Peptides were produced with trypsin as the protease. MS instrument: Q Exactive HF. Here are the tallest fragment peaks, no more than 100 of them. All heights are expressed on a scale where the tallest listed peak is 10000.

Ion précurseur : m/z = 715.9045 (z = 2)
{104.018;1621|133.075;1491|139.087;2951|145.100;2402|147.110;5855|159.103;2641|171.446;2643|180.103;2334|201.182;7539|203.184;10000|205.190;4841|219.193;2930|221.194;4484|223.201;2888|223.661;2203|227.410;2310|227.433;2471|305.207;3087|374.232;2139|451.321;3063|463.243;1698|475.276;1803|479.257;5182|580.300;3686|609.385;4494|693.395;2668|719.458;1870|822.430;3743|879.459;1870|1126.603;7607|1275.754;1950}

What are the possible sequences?
  [+304.2054]-C[+71.0371]TLEGTK[+304.2054]: 0.90

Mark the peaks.
479.257 b1, 609.385 y3, 822.430 b4, 580.300 b2, 451.321 y1, 693.395 b3, 879.459 b5

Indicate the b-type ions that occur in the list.
b1, b2, b3, b4 and b5.